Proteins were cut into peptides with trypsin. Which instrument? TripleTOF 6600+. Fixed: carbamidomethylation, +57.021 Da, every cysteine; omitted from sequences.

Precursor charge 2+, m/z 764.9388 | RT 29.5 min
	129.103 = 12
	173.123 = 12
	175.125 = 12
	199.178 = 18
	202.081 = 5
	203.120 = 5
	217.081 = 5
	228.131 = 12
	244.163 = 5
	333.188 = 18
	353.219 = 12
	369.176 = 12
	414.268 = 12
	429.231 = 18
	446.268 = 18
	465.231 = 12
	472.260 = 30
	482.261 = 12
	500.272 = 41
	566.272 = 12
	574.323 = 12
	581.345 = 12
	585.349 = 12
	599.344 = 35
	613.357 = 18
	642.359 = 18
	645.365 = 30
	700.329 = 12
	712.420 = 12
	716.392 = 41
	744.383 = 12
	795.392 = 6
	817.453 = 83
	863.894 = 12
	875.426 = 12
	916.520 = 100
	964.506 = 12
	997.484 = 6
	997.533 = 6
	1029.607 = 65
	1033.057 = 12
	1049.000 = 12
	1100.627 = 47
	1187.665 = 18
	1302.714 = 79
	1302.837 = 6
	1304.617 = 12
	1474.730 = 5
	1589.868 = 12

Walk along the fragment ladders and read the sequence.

Since the precursor at m/z 764.9388 has charge 2+, its neutral mass is 1527.863 Da.

Start at 19.018 (water plus a proton) and follow the y series from the C-terminus:
y? 333.188: +314.170 = a gap (could be K + W, in either order)
y? 446.268: +113.080 = L/I
y? 574.323: +128.055 = Q
y? 645.365: +71.042 = A
y? 716.392: +71.027 = A
y? 817.453: +101.061 = T
y? 916.520: +99.067 = V
y? 1029.607: +113.087 = L/I
y? 1100.627: +71.020 = A
y? 1187.665: +87.038 = S
Last y ion to MH+: 341.21 = an unresolved gap

b ions in order from the N-terminus, measured from a proton (1.007):
b? 429.231: +428.224 = an unresolved gap
b? 500.272: +71.041 = A
b? 613.357: +113.085 = L/I
b? 712.420: +99.063 = V

Result: [341.21]SALVTAAQL[314.170], incomplete where a mass is shown. L is written for L/I.

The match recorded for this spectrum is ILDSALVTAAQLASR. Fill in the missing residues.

341.21 Da is ILD, whose residues add up to 341.195.
314.170 Da is ASR, whose residues add up to 314.170.
Total: 1527.862 Da calculated, 1527.863 Da from the precursor.

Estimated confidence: 0.99
Peak assignments: a2 199.178, y3 333.188, b4 429.231, y4 446.268, b5-H2O 482.261, b5 500.272, y5 574.323, b6 613.357, y6 645.365, b7 712.420, y7 716.392, y8 817.453, y9 916.520, y10 1029.607, y11 1100.627, y12 1187.665, y13 1302.714